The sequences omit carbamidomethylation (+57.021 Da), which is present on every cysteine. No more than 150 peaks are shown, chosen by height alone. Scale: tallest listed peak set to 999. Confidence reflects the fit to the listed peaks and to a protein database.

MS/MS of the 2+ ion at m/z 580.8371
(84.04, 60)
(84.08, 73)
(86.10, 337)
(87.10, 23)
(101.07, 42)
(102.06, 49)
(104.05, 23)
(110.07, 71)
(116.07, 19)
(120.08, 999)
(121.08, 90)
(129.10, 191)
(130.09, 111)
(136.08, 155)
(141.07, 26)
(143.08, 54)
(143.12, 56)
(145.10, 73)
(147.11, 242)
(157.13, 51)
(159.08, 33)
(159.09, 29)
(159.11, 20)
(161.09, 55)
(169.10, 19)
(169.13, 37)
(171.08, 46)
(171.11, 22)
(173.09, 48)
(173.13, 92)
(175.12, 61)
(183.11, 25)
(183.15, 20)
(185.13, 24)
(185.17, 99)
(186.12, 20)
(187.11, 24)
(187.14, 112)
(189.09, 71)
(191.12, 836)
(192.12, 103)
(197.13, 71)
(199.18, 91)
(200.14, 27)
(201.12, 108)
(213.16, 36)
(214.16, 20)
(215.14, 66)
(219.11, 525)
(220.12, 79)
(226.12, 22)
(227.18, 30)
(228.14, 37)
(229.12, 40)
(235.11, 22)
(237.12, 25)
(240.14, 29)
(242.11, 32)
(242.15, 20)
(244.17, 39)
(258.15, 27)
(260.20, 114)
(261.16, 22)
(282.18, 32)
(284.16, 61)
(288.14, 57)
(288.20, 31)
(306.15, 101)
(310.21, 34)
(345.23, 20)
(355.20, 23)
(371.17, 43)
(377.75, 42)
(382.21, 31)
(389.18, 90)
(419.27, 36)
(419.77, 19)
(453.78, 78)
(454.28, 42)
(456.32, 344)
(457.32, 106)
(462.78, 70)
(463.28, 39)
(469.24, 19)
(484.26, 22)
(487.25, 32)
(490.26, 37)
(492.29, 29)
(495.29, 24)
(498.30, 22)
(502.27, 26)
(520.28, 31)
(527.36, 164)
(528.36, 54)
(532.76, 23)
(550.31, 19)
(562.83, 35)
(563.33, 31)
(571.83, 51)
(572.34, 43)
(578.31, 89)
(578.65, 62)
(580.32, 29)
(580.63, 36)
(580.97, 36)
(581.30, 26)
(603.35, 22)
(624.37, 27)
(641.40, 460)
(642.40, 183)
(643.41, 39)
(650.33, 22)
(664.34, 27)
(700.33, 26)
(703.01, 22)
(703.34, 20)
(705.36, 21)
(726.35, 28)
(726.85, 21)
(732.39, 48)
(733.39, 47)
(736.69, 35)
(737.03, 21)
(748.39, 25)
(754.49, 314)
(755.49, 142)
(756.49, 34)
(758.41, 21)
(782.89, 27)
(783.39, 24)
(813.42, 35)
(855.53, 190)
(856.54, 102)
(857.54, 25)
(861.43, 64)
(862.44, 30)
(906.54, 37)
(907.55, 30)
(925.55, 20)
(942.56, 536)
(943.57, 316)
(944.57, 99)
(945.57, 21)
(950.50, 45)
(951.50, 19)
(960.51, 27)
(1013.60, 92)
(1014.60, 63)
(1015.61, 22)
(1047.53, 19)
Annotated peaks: 147.11 y1+ +K | 260.20 y2+ +I | 456.32 y4+ +PV | 527.36 y5+ +A | 641.40 y6+ +N | 754.49 y7+ +L | 377.75 y7++ | 855.53 y8+ +T | 942.56 y9+ +S | 1013.60 y10+ +A | 219.11 b2+ +FA | 306.15 b3+ +S | 520.28 b5+ +TL | 705.36 b7+ +NA | 129.10 y1-H2O+ | 130.09 y1-NH3+ | 624.37 y6-NH3+ | 419.27 y8-H2O++ | 462.78 y9-H2O++ | 498.30 y10-H2O++ | 288.14 b3-H2O+ | 389.18 b4-H2O+ | 502.27 b5-H2O+ | 191.12 a2+ | 492.29 a5+ | 571.83 parent-H2O++ | 141.07 int AS-H2O | 159.08 int AS | 161.09 int ST-CO | 169.10 int AP | 169.13 int PV-CO | 171.08 int ST-H2O | 185.17 int VI-CO | 187.14 int TL-CO | 189.09 int ST | 197.13 int PV | 200.14 int LN-CO | 213.16 int VI | 215.14 int TL | 228.14 int LN | 310.21 int PVI | 382.21 int NAPV | 84.08 imm(K-NH3) | 86.10 imm(L/I) | 120.08 imm(F) | 87.10 imm(L/I) M+1 | 121.08 imm(F) M+1 | 192.12 a2+ M+1 | 220.12 b2+ M+1 | 419.77 y8-H2O++ M+1 | 457.32 y4+ M+1 | 463.28 y9-H2O++ M+1 | 528.36 y5+ M+1 | 572.34 parent-H2O++ M+1 | 642.40 y6+ M+1 | 643.41 y6+ M+2 | 755.49 y7+ M+1 | 756.49 y7+ M+2 | 856.54 y8+ M+1 | 857.54 y8+ M+2 | 943.57 y9+ M+1 | 944.57 y9+ M+2 | 945.57 y9+ M+3 | 1014.60 y10+ M+1 | 1015.61 y10+ M+2
Putative IDs:
1. FASTLNAPVIK: confident, 99%
Chemical formula: C54H89N13O15
Error: -0.4 ppm
Backbone bonds with an ion: 9 of 10
Residues the ladder does not order: P8-V9

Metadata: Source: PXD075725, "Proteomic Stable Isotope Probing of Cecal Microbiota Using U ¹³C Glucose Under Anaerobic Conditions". The sample: organism: mouse cecal microbiota; treatment: 100% U-13C glucose labelling; medium: deoxygenated M9 medium with 0.3 g/L sodium thioglycolate; setting: anaerobic incubation. Digestion was done with trypsin. Spectra were recorded on Orbitrap Fusion Lumos using HCD fragmentation.